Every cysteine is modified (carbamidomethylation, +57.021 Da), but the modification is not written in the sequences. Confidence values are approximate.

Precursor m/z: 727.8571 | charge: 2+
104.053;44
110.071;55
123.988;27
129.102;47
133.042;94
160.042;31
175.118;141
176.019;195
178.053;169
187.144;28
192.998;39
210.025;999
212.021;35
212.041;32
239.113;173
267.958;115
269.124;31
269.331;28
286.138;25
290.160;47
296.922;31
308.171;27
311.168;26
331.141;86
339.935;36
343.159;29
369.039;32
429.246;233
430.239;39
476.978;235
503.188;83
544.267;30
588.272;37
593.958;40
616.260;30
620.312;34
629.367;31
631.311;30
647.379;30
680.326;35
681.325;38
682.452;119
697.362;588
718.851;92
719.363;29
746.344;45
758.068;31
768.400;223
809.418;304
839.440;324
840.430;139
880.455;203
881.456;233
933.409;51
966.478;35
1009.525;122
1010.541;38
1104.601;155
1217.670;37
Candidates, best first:
1) GDLCGIAAPGNPQGK (0.99)
Formula: C60H99N19O21S
Mass error: +0.9 ppm
Matched intensity: 31%
Backbone bonds with an ion: 7 of 14
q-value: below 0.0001
From protein: AAA+ ATPase domain-containing protein (PA4308, Q9HW92)
Location: 64-78
Observed mass: 1453.700 Da
Peak labels:
- y7, 697.362
- y9, 839.440
- y4, 429.246
- y8, 768.400
- y11, 1009.525
- imm. C(cam), 133.042
- parent-H2O^2, 718.851
- LCG internal, 331.141
- b5, 503.188
- y1-H2O, 129.102
- y7-NH3, 680.326
- PGN internal, 269.124
- b3, 286.138

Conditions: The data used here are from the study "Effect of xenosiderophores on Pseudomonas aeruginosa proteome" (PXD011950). Sample: Pseudomonas aeruginosa PAO1. Recorded for this sample: strain: PAO1; material: cell lysate; medium: iron-starvation medium. Protease for the digest: trypsin. The instrument used was Q Exactive.